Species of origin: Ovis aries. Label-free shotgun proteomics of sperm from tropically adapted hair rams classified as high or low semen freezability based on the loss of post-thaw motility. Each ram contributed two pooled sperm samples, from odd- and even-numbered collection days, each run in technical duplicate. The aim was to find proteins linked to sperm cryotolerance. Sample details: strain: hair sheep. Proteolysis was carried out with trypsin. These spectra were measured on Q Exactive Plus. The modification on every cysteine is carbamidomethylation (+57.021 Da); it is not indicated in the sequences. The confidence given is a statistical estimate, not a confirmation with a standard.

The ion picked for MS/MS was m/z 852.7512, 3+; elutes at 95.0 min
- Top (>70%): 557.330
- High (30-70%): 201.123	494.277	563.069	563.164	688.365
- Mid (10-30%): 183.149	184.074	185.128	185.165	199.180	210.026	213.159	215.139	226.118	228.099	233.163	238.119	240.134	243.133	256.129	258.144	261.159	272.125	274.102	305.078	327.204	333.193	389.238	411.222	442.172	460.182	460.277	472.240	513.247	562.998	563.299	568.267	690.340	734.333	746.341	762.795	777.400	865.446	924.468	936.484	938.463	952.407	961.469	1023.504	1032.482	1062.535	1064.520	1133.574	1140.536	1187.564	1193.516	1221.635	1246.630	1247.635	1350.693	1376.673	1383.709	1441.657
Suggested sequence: DGTWVVLQNCHLATSWMPALEK - 99%
Modifications: only the fixed ones | Error: +0.7 ppm | Intensity explained: 32% | Stretches of unproven order: D1-T3, V5-C10, S15-W16, L20-K22
Fragment annotation:
  258.14 y2-H2O+
  274.10 b3+
  389.24 y3+
  411.22 internal PALE
  442.17 b4-H2O+
  460.18 b4+
  460.28 y4+
  472.24 y8-H2O++
  557.33 y5+
  688.37 y6+
  961.47 y8+
  1062.54 y9+
  1133.57 y10+
  1246.63 y11+
  1247.64 y11+ iso1
  1383.71 y12+